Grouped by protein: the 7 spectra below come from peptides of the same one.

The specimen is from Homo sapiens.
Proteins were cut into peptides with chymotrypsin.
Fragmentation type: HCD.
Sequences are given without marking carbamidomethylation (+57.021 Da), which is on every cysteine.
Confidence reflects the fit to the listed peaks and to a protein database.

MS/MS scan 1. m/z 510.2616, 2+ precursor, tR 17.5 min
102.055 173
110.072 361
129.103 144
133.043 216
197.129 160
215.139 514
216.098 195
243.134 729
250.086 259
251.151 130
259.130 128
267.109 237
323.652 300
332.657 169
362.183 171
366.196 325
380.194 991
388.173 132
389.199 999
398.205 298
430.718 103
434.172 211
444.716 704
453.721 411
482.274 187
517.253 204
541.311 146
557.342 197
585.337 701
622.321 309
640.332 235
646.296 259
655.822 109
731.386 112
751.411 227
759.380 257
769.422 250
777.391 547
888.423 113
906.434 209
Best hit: IEHELHEL
Confidence: 99%
Alternative assignments: none
Peak identities:
102.055 173 immonium E
110.072 361 immonium H
129.103 144 n/a
133.043 216 n/a
197.129 160 n/a
215.139 514 a2
216.098 195 n/a
243.134 729 b2
250.086 259 n/a
251.151 130 int. LH
259.130 128 n/a
267.109 237 int. EH
323.652 300 n/a
332.657 169 n/a
362.183 171 b3-H2O
366.196 325 n/a
380.194 991 b3
388.173 132 n/a
389.199 999 y6++
398.205 298 y3
430.718 103 n/a
434.172 211 n/a
444.716 704 b7++
453.721 411 y7++
482.274 187 n/a
517.253 204 int. HELH
541.311 146 n/a
557.342 197 n/a
585.337 701 n/a
622.321 309 b5
640.332 235 y5
646.296 259 n/a
655.822 109 n/a
731.386 112 a6
751.411 227 n/a
759.380 257 b6
769.422 250 n/a
777.391 547 y6
888.423 113 b7
906.434 209 y7

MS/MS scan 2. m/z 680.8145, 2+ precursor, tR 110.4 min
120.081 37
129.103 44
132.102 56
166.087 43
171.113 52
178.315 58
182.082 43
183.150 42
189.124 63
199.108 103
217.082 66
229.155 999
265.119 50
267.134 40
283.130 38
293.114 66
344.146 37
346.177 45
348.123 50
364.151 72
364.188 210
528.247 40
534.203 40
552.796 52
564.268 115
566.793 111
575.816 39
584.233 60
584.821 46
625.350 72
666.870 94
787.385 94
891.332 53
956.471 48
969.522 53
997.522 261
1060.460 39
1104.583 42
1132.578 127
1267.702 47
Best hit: SEMWQNDLQPL
Confidence: 99%
Alternative assignments: none
Peak identities:
120.081 37 n/a
129.103 44 n/a
132.102 56 y1
166.087 43 n/a
171.113 52 n/a
178.315 58 n/a
182.082 43 n/a
183.150 42 n/a
189.124 63 n/a
199.108 103 n/a
217.082 66 b2
229.155 999 y2
265.119 50 n/a
267.134 40 n/a
283.130 38 n/a
293.114 66 n/a
344.146 37 n/a
346.177 45 n/a
348.123 50 b3
364.151 72 n/a
364.188 210 n/a
528.247 40 n/a
534.203 40 b4
552.796 52 n/a
564.268 115 n/a
566.793 111 n/a
575.816 39 n/a
584.233 60 n/a
584.821 46 n/a
625.350 72 n/a
666.870 94 n/a
787.385 94 n/a
891.332 53 b7
956.471 48 n/a
969.522 53 n/a
997.522 261 n/a
1060.460 39 n/a
1104.583 42 n/a
1132.578 127 n/a
1267.702 47 n/a

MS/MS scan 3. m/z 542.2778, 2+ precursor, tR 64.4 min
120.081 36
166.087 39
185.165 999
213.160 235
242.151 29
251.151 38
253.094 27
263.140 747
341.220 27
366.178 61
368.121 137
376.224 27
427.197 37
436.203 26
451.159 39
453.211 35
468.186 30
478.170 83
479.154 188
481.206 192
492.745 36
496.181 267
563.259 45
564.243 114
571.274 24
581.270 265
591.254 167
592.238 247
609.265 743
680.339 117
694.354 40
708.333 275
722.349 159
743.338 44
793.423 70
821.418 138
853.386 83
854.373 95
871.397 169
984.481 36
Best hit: VIQDDHIPF
Confidence: 99%
Alternative assignments: none
Peak identities:
120.081 36 immonium F
166.087 39 y1
185.165 999 a2
213.160 235 b2
242.151 29 int. IQ
251.151 38 int. HI
253.094 27 int. DH
263.140 747 y2
341.220 27 b3
366.178 61 int. DHI
368.121 137 int. DDH
376.224 27 y3
427.197 37 y7-H2O++
436.203 26 y7++
451.159 39 n/a
453.211 35 n/a
468.186 30 n/a
478.170 83 n/a
479.154 188 n/a
481.206 192 int. DDHI
492.745 36 y8++
496.181 267 int. QDDH
563.259 45 n/a
564.243 114 n/a
571.274 24 b5
581.270 265 n/a
591.254 167 n/a
592.238 247 n/a
609.265 743 n/a
680.339 117 a6
694.354 40 n/a
708.333 275 b6
722.349 159 n/a
743.338 44 y6
793.423 70 a7
821.418 138 b7
853.386 83 y7-H2O
854.373 95 y7-NH3
871.397 169 y7
984.481 36 y8

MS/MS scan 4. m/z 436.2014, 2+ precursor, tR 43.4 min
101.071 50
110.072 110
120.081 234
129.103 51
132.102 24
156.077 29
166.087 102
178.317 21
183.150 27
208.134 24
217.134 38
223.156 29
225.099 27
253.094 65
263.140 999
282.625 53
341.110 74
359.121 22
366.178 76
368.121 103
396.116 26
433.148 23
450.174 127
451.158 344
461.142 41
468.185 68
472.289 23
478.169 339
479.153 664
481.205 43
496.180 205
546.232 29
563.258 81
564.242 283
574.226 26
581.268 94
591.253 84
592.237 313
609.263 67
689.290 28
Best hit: QDDHIPF
Confidence: 98%
Alternative assignments: none
Peak identities:
101.071 50 a1
110.072 110 immonium H
120.081 234 immonium F
129.103 51 n/a
132.102 24 n/a
156.077 29 n/a
166.087 102 y1
178.317 21 n/a
183.150 27 n/a
208.134 24 n/a
217.134 38 n/a
223.156 29 n/a
225.099 27 int. DH-CO
253.094 65 int. DH
263.140 999 y2
282.625 53 n/a
341.110 74 b3-H2O
359.121 22 b3
366.178 76 int. DHI
368.121 103 int. DDH
396.116 26 n/a
433.148 23 n/a
450.174 127 n/a
451.158 344 n/a
461.142 41 n/a
468.185 68 a4
472.289 23 n/a
478.169 339 b4-H2O
479.153 664 b4-NH3
481.205 43 int. DDHI
496.180 205 b4
546.232 29 n/a
563.258 81 n/a
564.242 283 n/a
574.226 26 n/a
581.268 94 a5
591.253 84 b5-H2O
592.237 313 b5-NH3
609.263 67 b5
689.290 28 b6-NH3

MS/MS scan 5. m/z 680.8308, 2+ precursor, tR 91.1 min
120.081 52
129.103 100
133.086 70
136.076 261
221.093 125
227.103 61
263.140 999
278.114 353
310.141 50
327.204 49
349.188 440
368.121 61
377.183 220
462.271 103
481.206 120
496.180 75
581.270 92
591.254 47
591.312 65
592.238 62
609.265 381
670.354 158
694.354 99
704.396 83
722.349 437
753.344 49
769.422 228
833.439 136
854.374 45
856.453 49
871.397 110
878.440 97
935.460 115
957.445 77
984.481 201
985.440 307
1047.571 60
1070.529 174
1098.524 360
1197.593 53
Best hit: YGGVIQDDHIPF
Confidence: 99%
Alternative assignments: none
Peak identities:
120.081 52 immonium F
129.103 100 n/a
133.086 70 n/a
136.076 261 immonium Y
221.093 125 b2
227.103 61 n/a
263.140 999 y2
278.114 353 b3
310.141 50 n/a
327.204 49 int. GGVI
349.188 440 a4
368.121 61 int. DDH
377.183 220 b4
462.271 103 n/a
481.206 120 int. DDHI
496.180 75 int. QDDH
581.270 92 n/a
591.254 47 n/a
591.312 65 n/a
592.238 62 n/a
609.265 381 n/a
670.354 158 n/a
694.354 99 n/a
704.396 83 n/a
722.349 437 n/a
753.344 49 n/a
769.422 228 n/a
833.439 136 n/a
854.374 45 y7-NH3
856.453 49 n/a
871.397 110 y7
878.440 97 n/a
935.460 115 n/a
957.445 77 a9
984.481 201 y8
985.440 307 b9
1047.571 60 n/a
1070.529 174 a10
1098.524 360 b10
1197.593 53 y11

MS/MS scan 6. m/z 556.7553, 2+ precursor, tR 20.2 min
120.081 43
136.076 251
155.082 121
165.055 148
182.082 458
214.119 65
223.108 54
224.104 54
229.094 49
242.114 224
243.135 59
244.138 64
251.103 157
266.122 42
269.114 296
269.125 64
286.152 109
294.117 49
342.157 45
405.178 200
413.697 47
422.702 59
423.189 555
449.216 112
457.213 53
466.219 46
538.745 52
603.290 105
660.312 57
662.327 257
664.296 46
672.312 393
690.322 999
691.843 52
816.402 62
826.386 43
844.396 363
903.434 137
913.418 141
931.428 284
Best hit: ERYPGSPGSY
Confidence: 99%
Alternative assignments: none
Peak identities:
120.081 43 n/a
136.076 251 immonium Y
155.082 121 int. PG
165.055 148 n/a
182.082 458 y1
214.119 65 n/a
223.108 54 n/a
224.104 54 int. PGS-H2O
229.094 49 n/a
242.114 224 int. PGS
243.135 59 n/a
244.138 64 n/a
251.103 157 y2-H2O
266.122 42 n/a
269.114 296 y2
269.125 64 b2-NH3
286.152 109 b2
294.117 49 n/a
342.157 45 n/a
405.178 200 y4-H2O
413.697 47 b8-H2O++
422.702 59 b8++
423.189 555 y4
449.216 112 b3
457.213 53 b9-H2O++
466.219 46 b9++
538.745 52 n/a
603.290 105 b5
660.312 57 n/a
662.327 257 a6
664.296 46 y7
672.312 393 b6-H2O
690.322 999 b6
691.843 52 n/a
816.402 62 a8
826.386 43 b8-H2O
844.396 363 b8
903.434 137 a9
913.418 141 b9-H2O
931.428 284 b9

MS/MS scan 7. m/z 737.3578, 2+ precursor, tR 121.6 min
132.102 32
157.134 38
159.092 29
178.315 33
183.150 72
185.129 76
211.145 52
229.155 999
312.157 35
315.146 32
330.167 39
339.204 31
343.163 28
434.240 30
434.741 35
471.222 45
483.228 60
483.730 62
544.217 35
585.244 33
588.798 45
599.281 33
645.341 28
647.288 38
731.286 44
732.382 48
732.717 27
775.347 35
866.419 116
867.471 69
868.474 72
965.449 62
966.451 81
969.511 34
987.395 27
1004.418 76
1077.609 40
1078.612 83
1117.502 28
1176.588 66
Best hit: ISEMWQNDLQPL
Confidence: 99%
Alternative assignments: none
Peak identities:
132.102 32 y1
157.134 38 n/a
159.092 29 immonium W
178.315 33 n/a
183.150 72 n/a
185.129 76 n/a
211.145 52 y2-H2O
229.155 999 y2
312.157 35 b3-H2O
315.146 32 int. WQ
330.167 39 b3
339.204 31 y3-H2O
343.163 28 int. NDL
434.240 30 n/a
434.741 35 n/a
471.222 45 int. QNDL
483.228 60 n/a
483.730 62 n/a
544.217 35 int. WQND
585.244 33 n/a
588.798 45 n/a
599.281 33 n/a
645.341 28 n/a
647.288 38 b5
731.286 44 n/a
732.382 48 n/a
732.717 27 n/a
775.347 35 b6
866.419 116 n/a
867.471 69 n/a
868.474 72 n/a
965.449 62 n/a
966.451 81 n/a
969.511 34 n/a
987.395 27 b8-NH3
1004.418 76 b8
1077.609 40 n/a
1078.612 83 n/a
1117.502 28 b9
1176.588 66 n/a

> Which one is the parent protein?
Glutaminyl-peptide cyclotransferase (QPCT, Q16769).

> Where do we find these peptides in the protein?
ISEMWQNDLQPL (62-73), SEMWQNDLQPL (63-73), ERYPGSPGSY (76-85), IEHELHEL (274-281), YGGVIQDDHIPF (299-310), VIQDDHIPF (302-310), QDDHIPF (304-310).

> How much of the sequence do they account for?
12%, that is 42 of 361 residues.